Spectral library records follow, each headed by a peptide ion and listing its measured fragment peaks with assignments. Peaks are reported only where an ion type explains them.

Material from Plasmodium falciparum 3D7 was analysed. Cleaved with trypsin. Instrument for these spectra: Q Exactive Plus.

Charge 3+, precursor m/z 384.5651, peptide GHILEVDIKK
102.056 / 13 imm. E
110.072 / 13 imm. H
129.103 / 100 y1-H2O
130.087 / 12 y1-NH3
147.113 / 22 y1
167.093 / 14 a2
194.650 / 20 y3^2
195.088 / 60 b2
199.181 / 7 internal IL-CO
227.176 / 4 internal IL
242.187 / 8 internal IK
252.164 / 3 y4^2
257.197 / 4 y2-H2O
275.208 / 20 y2
280.177 / 3 a3
301.698 / 4 y5^2
308.172 / 42 b3
357.214 / 4 y6-H2O^2
388.293 / 15 y3
393.263 / 3 a4
421.257 / 18 b4
503.320 / 25 y4
522.306 / 5 a5
550.300 / 26 b5
602.390 / 9 y5
649.367 / 3 b6
713.419 / 3 y6-H2O
731.436 / 7 y6
844.519 / 3 y7
ID confidence: 0.99

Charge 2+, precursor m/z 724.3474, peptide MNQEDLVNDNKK
101.071 / 39 imm. Q
104.053 / 90 imm. M
129.103 / 48 y1-H2O
130.087 / 12 y1-NH3
147.113 / 26 y1
218.096 / 9 a2
229.065 / 29 b2-NH3
229.118 / 7 internal DL
230.078 / 13 internal ND
243.109 / 31 internal NQ
243.145 / 10 internal NK
246.091 / 69 b2
258.109 / 16 internal QE
275.208 / 18 y2
355.125 / 15 internal QED-H2O
357.123 / 24 b3-NH3
358.164 / 8 internal EDL
372.152 / 12 internal NQE
372.225 / 9 y3-NH3
373.135 / 17 internal QED
374.150 / 48 b3
389.252 / 42 y3
486.165 / 9 b4-NH3
487.177 / 11 internal NQED
503.195 / 16 b4
504.279 / 30 y4
592.801 / 31 y10-H2O^2
593.295 / 53 y10-NH3^2
601.193 / 10 b5-NH3
601.296 / 24 y5-NH3
618.219 / 11 b5
618.320 / 100 y5
650.315 / 13 y11-NH3^2
658.828 / 34 y11^2
700.360 / 14 y6-NH3
714.279 / 8 b6-NH3
715.834 / 28 precursor-NH3^2
717.390 / 77 y6
731.303 / 10 b6
830.479 / 60 y7
928.479 / 14 y8-NH3
945.503 / 95 y8
1056.533 / 20 y9-H2O
1057.520 / 12 y9-NH3
1074.545 / 97 y9
1184.593 / 11 y10-H2O
1185.581 / 31 y10-NH3
1202.602 / 33 y10
1316.651 / 10 y11
ID confidence: 0.99

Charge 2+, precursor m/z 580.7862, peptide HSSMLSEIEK
102.055 / 8 imm. E
110.072 / 100 imm. H
129.103 / 22 y1-H2O
130.087 / 15 y1-NH3
147.113 / 23 y1
197.104 / 7 a2
199.072 / 2 internal SE-H2O
207.088 / 5 b2-H2O
215.140 / 2 internal EI-CO
217.082 / 3 internal SE
225.099 / 36 b2
243.135 / 2 internal EI
258.145 / 21 y2-H2O
276.156 / 15 y2
306.113 / 2 internal SSM
312.129 / 3 b3
330.167 / 4 internal LSE
389.240 / 11 y3
419.197 / 2 internal SSML
443.173 / 5 b4
518.283 / 4 y4
528.265 / 3 a5
538.240 / 2 b5-H2O
556.256 / 8 b5
571.780 / 40 precursor-H2O^2
605.317 / 8 y5
625.278 / 5 b6-H2O
643.294 / 5 b6
718.403 / 5 y6
754.320 / 13 b7-H2O
772.331 / 22 b7
849.436 / 6 y7
857.422 / 3 a8
867.404 / 7 b8-H2O
885.417 / 10 b8
918.466 / 2 y8-H2O
936.474 / 26 y8
996.447 / 4 b9-H2O
1005.498 / 3 y9-H2O
1014.459 / 8 b9
1023.505 / 34 y9
ID confidence: 0.99

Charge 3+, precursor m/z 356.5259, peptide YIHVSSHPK
101.108 / 2 imm. K
110.072 / 65 imm. H
129.103 / 23 y1-H2O
130.087 / 8 y1-NH3
136.076 / 100 imm. Y
147.113 / 15 y1
209.141 / 13 internal HV-CO
223.156 / 5 internal IH-CO
226.156 / 12 y2-H2O
235.120 / 3 internal HP
237.135 / 12 internal HV
244.166 / 36 y2
249.160 / 23 a2
251.151 / 18 internal IH
264.477 / 6 y7^3
294.120 / 4 internal SSH-H2O
312.130 / 7 internal SSH
324.168 / 2 internal HVS
350.220 / 4 internal IHV
350.850 / 5 precursor-NH3^3
387.209 / 3 y7-H2O^2
396.211 / 26 y7^2
411.200 / 8 internal HVSS
414.214 / 9 b3
452.752 / 4 y8^2
468.256 / 4 y4
555.290 / 19 y5
636.345 / 2 y6-H2O
654.359 / 21 y6
ID confidence: 0.99